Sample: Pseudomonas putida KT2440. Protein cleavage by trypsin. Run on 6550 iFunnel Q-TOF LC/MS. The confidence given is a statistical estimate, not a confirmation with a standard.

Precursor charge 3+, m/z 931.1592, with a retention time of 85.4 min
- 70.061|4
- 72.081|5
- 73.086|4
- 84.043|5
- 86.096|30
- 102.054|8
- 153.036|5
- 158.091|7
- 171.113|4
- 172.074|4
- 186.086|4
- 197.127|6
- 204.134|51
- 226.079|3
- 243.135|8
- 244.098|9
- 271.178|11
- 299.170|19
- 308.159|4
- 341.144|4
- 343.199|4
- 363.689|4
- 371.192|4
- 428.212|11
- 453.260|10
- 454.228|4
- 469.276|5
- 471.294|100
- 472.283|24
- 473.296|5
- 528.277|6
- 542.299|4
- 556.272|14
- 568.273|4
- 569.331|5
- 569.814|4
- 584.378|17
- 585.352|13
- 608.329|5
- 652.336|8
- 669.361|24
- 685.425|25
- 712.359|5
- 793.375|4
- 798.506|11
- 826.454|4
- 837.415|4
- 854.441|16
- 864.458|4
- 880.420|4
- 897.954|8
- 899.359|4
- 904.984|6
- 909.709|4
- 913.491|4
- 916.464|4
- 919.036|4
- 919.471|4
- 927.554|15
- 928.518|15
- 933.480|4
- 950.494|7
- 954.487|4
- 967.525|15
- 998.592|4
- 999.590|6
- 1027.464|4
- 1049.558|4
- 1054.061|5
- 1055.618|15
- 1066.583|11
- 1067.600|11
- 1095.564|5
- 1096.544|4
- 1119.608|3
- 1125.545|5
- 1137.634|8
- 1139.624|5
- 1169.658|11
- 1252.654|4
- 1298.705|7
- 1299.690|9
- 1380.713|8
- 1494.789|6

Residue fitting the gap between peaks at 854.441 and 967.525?
Taking the difference yields 113.084, in agreement with leucine or isoleucine (L/I), residue mass 113.084.

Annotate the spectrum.
- 204.134: y2
- 471.294: y5
- 584.378: y6
- 685.425: y7
- 798.506: y8
- 927.554: y9
- 998.592: y10
- 1055.618: y11
- 1169.658: y12
- 1298.705: y13
- 186.086: b2
- 299.170: b3
- 428.212: b4
- 556.272: b5
- 669.361: b6
- 854.441: b8
- 967.525: b9
- 1066.583: b10
- 1137.634: b11
- 1252.654: b12
- 1380.713: b13
- 652.336: b6-17
- 837.415: b8-17
- 950.494: b9-17
- 1049.558: b10-17
- 1119.608: b11-18
- 158.091: a2
- 271.178: a3
- 528.277: a5
- 171.113: internal LG
- 243.135: internal LE
- 371.192: internal LEQ
- 72.081: imm. V
- 86.096: imm. L/I
- 102.054: imm. E

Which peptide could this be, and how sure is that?
NALEQLGQIVADQLENGAEITLPGIGK
Est. probability: 99%

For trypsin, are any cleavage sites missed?
No missed cleavages.

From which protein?
DNA-binding protein HU, form N (hupN, Q88P78), residues 25 to 51.